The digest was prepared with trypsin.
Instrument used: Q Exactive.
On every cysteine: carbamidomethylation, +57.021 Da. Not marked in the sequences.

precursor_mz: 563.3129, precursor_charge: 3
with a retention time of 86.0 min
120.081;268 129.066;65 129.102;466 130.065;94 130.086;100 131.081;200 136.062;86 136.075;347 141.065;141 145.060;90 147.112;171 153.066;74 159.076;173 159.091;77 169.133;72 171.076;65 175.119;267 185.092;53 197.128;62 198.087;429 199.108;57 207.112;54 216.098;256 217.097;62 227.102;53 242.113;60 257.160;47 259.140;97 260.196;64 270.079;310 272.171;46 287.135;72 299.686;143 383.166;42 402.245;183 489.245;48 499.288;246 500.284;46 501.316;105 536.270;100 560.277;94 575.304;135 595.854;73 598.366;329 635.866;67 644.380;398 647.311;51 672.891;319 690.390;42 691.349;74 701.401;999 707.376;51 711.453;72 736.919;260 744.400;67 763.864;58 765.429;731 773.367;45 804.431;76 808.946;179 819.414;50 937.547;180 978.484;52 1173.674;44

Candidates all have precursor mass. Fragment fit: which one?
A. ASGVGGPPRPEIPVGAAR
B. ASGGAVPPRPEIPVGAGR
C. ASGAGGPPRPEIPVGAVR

C: ASGAGGPPRPEIPVGAVR. Count the b and y ions that match: 6 for A, 7 for B and 18 for C.

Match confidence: high, 99%
Ion assignments:
internal-GA: 129.07
a2: 131.08
b2-H2O: 141.07
internal-SG: 145.06
b2: 159.08
internal-PV-CO: 169.13
y1: 175.12
internal-PV: 197.13
b3-H2O: 198.09
internal-PE-CO: 199.11
b3: 216.10
internal-PE: 227.10
y2-NH3: 257.16
a4: 259.14
b4: 287.14
y6(2+): 299.69
b6-H2O: 383.17
y4: 402.25
b11(2+): 489.25
y5: 501.32
y11(2+): 595.85
y6: 598.37
y12-NH3(2+): 635.87
y12(2+): 644.38
y13(2+): 672.89
internal-PPRPEI: 690.39
y14(2+): 701.40
y7: 711.45
y15(2+): 736.92
y16(2+): 765.43
y17(2+): 808.95
y9: 937.55
y11-NH3: 1173.67